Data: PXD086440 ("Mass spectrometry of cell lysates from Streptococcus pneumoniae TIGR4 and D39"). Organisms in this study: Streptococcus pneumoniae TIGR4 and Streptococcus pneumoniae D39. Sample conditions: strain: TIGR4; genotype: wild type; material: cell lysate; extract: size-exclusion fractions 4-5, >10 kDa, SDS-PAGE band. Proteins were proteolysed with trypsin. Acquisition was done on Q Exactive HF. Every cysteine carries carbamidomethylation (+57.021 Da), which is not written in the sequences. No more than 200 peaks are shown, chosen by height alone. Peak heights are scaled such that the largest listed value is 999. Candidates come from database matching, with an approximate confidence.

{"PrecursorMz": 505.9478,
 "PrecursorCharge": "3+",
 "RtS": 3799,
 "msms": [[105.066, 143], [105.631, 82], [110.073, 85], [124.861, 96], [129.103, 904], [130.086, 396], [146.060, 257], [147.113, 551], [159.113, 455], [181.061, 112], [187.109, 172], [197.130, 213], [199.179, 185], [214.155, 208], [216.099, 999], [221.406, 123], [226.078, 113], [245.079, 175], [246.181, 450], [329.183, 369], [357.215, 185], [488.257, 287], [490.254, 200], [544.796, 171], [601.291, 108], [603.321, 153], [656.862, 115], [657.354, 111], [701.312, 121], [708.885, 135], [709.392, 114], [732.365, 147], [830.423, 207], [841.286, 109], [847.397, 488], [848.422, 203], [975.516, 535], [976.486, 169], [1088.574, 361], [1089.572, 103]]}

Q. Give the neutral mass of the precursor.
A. Computed: 1514.822 Da. Method: (m/z − 1.00728) × 3.

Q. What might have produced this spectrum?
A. VSQIIKDELDEVK
Est. probability: 99%
Alternative assignments: none close

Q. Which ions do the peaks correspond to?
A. 216.099 -> SQ internal, 129.103 -> y1-H2O, 147.113 -> y1, 975.516 -> y8, 847.397 -> y7, 159.113 -> a2, 246.181 -> y2, 130.086 -> y1-NH3, 329.183 -> SQI internal, 1088.574 -> y9, 488.257 -> y8++, 490.254 -> y4, 357.215 -> y3-H2O, 245.079 -> DE internal, 187.109 -> b2, 544.796 -> y9++, 732.365 -> y6, 708.885 -> y12++, 656.862 -> y11-NH3++, 709.392 -> y12++ isotope, 1089.572 -> y9 isotope

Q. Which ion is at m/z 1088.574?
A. Assignment for m/z 1088.574: y9, i.e. the last 9 residues (IKDELDEVK), charge 1+.

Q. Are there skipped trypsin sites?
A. 1 skipped, after K6.